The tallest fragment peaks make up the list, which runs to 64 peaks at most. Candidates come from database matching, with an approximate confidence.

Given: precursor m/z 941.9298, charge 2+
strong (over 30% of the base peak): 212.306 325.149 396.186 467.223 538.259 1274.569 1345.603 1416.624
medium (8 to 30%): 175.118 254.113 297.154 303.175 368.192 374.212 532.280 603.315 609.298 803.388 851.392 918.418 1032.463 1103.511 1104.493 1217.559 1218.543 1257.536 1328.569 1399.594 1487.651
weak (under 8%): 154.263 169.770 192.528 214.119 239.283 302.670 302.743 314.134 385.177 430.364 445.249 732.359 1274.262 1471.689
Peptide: (pyro)-QAAAAAAAGNANDAEASAAGAR (confidence 0.99)
Monoisotopic mass: 1881.8565 Da; Mass error: -6.1 ppm; Matched intensity: 83%; Bonds covered: 18 of 21; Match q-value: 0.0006; Source protein: Uncharacterized protein (CHLRE_12g532650v5, A0A2K3D4Y1); Protein's organism: Chlamydomonas reinhardtii; Stretches of unproven order: Q1-A3, G20-A21
Interpreted peaks:
m/z 175.118: y1
m/z 214.119: AAA internal
m/z 254.113: b3
m/z 297.154: a4
m/z 303.175: y3
m/z 325.149: b4
m/z 368.192: a5
m/z 374.212: y4
m/z 396.186: b5
m/z 445.249: y5
m/z 467.223: b6
m/z 532.280: y6
m/z 538.259: b7
m/z 603.315: y7
m/z 609.298: b8
m/z 732.359: y8
m/z 803.388: y9
m/z 851.392: b11
m/z 918.418: y10
m/z 1032.463: y11
m/z 1103.511: y12
m/z 1217.559: y13
m/z 1257.536: y14-NH3
m/z 1274.569: y14
m/z 1328.569: y15-NH3
m/z 1345.603: y15
m/z 1399.594: y16-NH3
m/z 1416.624: y16

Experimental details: Organism(s): Chlamydomonas reinhardtii. The study maps in vivo protease substrates of the two metacaspases (type I and type II) of the green alga Chlamydomonas reinhardtii under standard conditions and salt stress. Wild type and each metacaspase mutant were differentially labelled at protein N-termini, mixed 1:1, and N-terminal peptides enriched, giving four mixed samples (two mutants by two conditions). Conditions of this sample: material: cells; extract: N-terminal peptides enriched by strong cation exchange; mix: wild type (light label) and metacaspase mutant (heavy label). Digested with trypsin. For these measurements the instrument was Q Exactive HF and fragmentation was done by HCD.